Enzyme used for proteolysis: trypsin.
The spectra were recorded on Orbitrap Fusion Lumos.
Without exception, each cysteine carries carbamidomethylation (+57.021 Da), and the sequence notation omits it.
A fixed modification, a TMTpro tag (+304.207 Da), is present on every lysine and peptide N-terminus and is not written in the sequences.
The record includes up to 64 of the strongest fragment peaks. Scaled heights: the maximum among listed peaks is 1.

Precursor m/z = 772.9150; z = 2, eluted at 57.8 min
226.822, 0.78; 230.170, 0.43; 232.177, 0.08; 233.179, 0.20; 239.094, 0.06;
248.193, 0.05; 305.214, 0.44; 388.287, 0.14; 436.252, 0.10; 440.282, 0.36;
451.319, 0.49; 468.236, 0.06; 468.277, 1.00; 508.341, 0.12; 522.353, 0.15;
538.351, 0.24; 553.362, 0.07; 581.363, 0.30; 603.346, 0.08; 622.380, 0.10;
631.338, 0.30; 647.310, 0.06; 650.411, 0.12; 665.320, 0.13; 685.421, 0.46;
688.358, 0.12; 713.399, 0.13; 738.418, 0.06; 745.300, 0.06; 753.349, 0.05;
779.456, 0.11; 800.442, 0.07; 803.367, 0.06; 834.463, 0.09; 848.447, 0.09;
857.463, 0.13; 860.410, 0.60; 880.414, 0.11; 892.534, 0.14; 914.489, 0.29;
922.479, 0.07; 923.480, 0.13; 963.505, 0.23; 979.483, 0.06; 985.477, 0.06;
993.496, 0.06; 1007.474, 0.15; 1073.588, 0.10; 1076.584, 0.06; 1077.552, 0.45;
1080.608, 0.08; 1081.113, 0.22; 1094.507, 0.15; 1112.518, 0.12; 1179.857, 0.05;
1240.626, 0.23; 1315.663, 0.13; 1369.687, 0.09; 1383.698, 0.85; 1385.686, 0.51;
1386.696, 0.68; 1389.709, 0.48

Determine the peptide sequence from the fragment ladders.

The neutral mass calculated from the precursor m/z 772.9150 and charge 2+ is 1543.815 Da.

Start at 19.018 (water plus a proton) and follow the y series from the C-terminus:
y1 451.319: +432.301 = K(+304.21)
y2 538.351: +87.032 = S
y3 685.421: +147.070 = F
y4 800.442: +115.021 = D
y5 857.463: +57.021 = G
y6 914.489: +57.026 = G
y7 1077.552: +163.063 = Y
Between the last y ion and the whole peptide (MH+): 467.27 = Y with the terminal +304.21

b ladder (N-terminus first), start = proton (1.007):
b1 468.277: +467.270 = Y with the terminal +304.21
b2 631.338: +163.061 = Y
b3 688.358: +57.020 = G
b5 860.410: +172.052 = a gap, perhaps D + G
b6 1007.474: +147.064 = F
b7 1094.507: +87.033 = S
Step from the last b ion to MH+ less water: 432.31 = K(+304.21)

The peptide that matches is YYGGDFSK, with a calculated mass of 1543.817 Da.

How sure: very high
Identified fragments: y1 451.319 | y2 538.351 | y3 685.421 | y4 800.442 | y5 857.463 | y6 914.489 | y7 1077.552 | b1 468.277 | b2 631.338 | b3 688.358 | b5 860.410 | b6 1007.474 | b7 1094.507 | a1 440.282 | a2 603.346 | a6 979.483 | tag ion 305.214